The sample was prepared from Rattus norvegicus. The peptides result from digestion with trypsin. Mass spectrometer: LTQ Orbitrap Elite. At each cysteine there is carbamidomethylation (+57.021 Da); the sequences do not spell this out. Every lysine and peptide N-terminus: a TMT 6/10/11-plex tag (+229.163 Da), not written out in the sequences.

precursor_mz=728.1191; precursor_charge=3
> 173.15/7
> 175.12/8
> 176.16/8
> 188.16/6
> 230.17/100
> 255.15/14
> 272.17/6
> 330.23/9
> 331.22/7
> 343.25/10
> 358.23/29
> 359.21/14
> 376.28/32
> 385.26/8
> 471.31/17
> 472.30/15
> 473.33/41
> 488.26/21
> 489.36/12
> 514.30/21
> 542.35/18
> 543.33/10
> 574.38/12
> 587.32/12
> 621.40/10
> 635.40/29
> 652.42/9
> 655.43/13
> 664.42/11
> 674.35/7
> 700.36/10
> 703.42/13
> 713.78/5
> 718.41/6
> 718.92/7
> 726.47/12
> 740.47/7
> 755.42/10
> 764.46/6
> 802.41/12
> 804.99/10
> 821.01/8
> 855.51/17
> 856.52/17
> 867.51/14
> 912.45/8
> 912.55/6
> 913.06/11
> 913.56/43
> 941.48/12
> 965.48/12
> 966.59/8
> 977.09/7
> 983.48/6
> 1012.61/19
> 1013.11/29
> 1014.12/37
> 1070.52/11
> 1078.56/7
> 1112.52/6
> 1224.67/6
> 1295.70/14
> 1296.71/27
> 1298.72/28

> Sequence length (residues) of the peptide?
14 residues in total.

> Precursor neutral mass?
Neutral mass: 2181.335 Da; formula: (m/z − 1.00728) × 3.

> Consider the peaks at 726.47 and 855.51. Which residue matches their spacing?
That is a gap of 129.04, so it matches glutamate (E) (residue mass 129.04).

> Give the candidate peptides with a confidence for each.
QLALAEGKPIETPK
Posterior probability: 99%
Other possibilities: none in contention

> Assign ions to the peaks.
y1 at 376.28, y2 at 473.33, y3 at 574.38, y4 at 703.42, y6 at 913.56, y8^2 at 664.42, y10^2 at 764.46, y11^2 at 821.01, y12^2 at 856.52, y13^2 at 913.06, b1 at 358.23, b2 at 471.31, b3 at 542.35, b4 at 655.43, b5 at 726.47, b6 at 855.51, b8^2 at 635.40, b10^2 at 740.47, b11^2 at 804.99, a1 at 330.23, whole tag at 230.17